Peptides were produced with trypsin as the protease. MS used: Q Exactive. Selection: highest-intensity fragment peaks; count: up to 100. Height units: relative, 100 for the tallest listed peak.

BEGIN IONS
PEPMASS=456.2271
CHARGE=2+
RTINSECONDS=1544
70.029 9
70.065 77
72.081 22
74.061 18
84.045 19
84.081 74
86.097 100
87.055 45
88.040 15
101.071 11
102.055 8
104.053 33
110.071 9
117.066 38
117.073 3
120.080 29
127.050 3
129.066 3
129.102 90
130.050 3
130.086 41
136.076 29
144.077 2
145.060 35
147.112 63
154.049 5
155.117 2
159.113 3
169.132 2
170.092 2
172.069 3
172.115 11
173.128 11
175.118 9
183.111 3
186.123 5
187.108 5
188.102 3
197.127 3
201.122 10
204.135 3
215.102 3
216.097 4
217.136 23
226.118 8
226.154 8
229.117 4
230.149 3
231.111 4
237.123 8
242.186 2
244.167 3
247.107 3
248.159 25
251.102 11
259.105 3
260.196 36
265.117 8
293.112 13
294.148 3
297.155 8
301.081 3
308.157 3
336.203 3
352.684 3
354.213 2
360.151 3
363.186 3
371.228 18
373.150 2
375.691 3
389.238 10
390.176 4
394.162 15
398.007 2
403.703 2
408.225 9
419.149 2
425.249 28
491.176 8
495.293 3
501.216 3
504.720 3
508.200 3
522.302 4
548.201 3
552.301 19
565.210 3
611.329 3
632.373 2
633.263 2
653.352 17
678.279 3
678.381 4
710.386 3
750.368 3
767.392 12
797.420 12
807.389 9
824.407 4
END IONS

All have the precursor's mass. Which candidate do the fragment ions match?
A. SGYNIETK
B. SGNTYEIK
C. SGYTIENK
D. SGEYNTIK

Best fit: B

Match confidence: 0.99
Interpreted peaks:
T immonium	74.06
E-H2O immonium	84.05
K-NH3 immonium	84.08
L/I immonium	86.10
N immonium	87.06
E immonium	102.06
a2	117.07
b2-H2O	127.05
y1-H2O	129.10
y1-NH3	130.09
Y immonium	136.08
b2	145.06
y1	147.11
a3	231.11
y2-H2O	242.19
b3	259.11
y2	260.20
b4	360.15
y3-H2O	371.23
y3	389.24
internal TYE	394.16
y7-H2O²⁺	403.70
internal NTYE	508.20
y4	552.30
y5	653.35
y6-NH3	750.37
y6	767.39
y7-NH3	807.39
y7	824.41